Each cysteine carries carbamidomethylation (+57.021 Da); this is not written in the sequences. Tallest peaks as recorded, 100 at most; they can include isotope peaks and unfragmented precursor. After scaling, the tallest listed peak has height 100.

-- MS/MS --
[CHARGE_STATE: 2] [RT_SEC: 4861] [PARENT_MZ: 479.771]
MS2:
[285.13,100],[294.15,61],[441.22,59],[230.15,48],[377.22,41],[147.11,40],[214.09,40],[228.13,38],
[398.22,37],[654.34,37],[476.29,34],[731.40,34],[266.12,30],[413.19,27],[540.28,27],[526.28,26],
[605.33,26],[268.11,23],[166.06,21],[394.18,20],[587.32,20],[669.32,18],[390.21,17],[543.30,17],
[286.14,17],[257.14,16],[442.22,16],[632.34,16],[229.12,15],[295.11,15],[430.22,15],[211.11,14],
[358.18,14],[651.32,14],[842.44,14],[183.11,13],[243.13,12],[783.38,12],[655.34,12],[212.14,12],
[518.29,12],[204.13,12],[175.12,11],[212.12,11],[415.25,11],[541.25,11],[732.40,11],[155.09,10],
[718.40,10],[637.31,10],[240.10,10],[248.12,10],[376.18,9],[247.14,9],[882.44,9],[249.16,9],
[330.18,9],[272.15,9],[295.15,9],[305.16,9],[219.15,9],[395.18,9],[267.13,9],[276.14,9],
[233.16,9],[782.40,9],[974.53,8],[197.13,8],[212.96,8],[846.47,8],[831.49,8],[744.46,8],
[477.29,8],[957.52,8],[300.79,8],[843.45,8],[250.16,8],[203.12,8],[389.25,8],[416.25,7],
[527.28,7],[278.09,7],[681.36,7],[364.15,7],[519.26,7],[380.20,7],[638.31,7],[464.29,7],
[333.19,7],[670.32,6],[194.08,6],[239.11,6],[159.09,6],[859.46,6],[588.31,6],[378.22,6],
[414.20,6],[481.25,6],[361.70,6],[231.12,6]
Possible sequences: {"VQVLEGWK": "90%"}
Molecular formula: C45H71N11O12
Backbone bonds with an ion: 7 of 7
From protein: NAD(P)H dehydrogenase [quinone] 1 (Nqo1, P05982)
Protein positions: 202-209
Protein's organism: Rattus norvegicus
Observed mass: 957.527 Da
Annotation: y1+ = 147.11; imm(W) = 159.09; b2-NH3+ = 211.11; b2+ = 228.13; y2+ = 333.19; y3+ = 390.21; y4+ = 519.26; y5+ = 632.34; y6+ = 731.40; y6+ isotope = 732.40; y7-NH3+ = 842.44; y7-NH3+ isotope = 843.45; y7+ = 859.46
Probable co-eluting peptide: IFHQQLEVFM(ox)K (3+), giving y2+ = 294.15; b3+ = 398.22; y3+ = 441.22; b4+ = 526.28; y4+ = 540.28; b5+ = 654.34; y5+ = 669.32

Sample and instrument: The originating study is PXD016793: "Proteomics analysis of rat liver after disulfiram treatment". Origin (species): Rattus norvegicus. Recorded for this sample: strain: Sprague-Dawley; material: liver; treatment: disulfiram; dose: 100 mg/kg body weight; medium: standard diet; time: 12 weeks. Proteolysis was carried out with trypsin. Mass spectrometer: Q Exactive. Fragmentation method: HCD.